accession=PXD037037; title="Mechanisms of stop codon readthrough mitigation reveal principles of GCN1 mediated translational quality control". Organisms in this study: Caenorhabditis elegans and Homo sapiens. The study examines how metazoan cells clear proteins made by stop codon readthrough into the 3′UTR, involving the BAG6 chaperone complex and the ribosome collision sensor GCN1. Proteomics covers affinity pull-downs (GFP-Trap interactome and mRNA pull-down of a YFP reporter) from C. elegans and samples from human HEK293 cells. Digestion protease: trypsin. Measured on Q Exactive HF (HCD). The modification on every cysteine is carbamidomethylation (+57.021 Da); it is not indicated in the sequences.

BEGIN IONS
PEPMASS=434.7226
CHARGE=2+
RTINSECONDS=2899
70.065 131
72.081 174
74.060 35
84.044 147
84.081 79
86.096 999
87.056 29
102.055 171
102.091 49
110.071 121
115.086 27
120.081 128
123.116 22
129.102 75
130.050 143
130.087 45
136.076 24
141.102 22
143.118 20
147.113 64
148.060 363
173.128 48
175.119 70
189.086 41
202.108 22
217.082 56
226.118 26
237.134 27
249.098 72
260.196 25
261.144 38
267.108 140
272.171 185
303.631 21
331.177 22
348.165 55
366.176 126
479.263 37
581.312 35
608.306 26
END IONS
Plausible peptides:
* EHVLELE (probable, 90%)
Modifications: none; Elemental formula: C38H61N9O14; Monoisotopic mass: 867.4338 Da; Error: -3.6 ppm; Bonds covered: 5 of 6; Species: Homo sapiens; Measured neutral mass: 867.431 Da; Residues the ladder does not order: E1-H2
Marked peaks:
imm(V): 72.081
imm(E-H2O): 84.044
imm(L/I): 86.096
a1: 102.055
imm(H): 110.071
y1-H2O: 130.050
y1: 148.060
HV internal: 237.134
b2-H2O: 249.098
y2: 261.144
b2: 267.108
b3-H2O: 348.165
b3: 366.176
b4: 479.263
b5: 608.306